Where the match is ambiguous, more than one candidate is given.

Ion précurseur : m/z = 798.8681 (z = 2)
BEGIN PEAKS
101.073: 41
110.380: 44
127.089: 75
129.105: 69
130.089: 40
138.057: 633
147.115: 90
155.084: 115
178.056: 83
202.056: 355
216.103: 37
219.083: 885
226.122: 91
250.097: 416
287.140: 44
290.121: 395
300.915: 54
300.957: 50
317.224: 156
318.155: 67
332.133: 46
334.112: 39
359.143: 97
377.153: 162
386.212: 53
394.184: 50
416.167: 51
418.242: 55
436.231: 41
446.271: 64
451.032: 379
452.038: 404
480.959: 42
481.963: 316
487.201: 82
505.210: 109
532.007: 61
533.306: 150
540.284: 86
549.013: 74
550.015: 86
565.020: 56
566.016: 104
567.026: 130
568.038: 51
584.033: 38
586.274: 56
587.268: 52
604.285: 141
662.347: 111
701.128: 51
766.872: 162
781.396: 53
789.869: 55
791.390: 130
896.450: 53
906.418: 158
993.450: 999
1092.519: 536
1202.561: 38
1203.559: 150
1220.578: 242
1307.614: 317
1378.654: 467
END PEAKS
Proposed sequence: AM(+15.99)ASQVSDEESEGLK
Estimated probability: 99%
Lower-ranked matches: none close
Modified residues: oxidation on M2 | Calculated mass: 1595.6985 Da | Precursor error: +14.5 ppm | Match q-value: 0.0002 | Measured neutral mass: 1595.722 Da | Residues the ladder does not order: A1-M2, G13-L14
Labelled peaks:
m/z 993.450: y9
m/z 219.083: b2
m/z 1092.519: y10
m/z 1378.654: y13
m/z 290.121: b3
m/z 1307.614: y12
m/z 1220.578: y11
m/z 377.153: b4
m/z 766.872: parent-CH4SO++
m/z 906.418: y8
m/z 317.224: y3
m/z 533.306: y5
m/z 1203.559: y11-NH3
m/z 604.285: b6
m/z 791.390: y7
m/z 155.084: b2-CH4SO
m/z 662.347: y6
m/z 505.210: b5
m/z 359.143: b4-H2O
m/z 226.122: b3-CH4SO
m/z 147.115: y1
m/z 540.284: b6-CH4SO
m/z 487.201: b5-H2O
m/z 129.105: y1-H2O
m/z 446.271: y4
m/z 586.274: b6-H2O
m/z 789.869: parent-H2O++
m/z 386.212: int ASQV
m/z 287.140: int ASQ
m/z 101.073: Q immonium
m/z 130.089: y1-NH3
m/z 1202.561: y11-H2O

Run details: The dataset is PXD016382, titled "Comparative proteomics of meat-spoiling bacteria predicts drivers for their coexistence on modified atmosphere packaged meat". The sample: material: bacterial cells; medium: meat simulation medium; time: exponential growth phase. enzyme=trypsin. Precursors were fragmented using HCD; instrument: Q Exactive HF-X.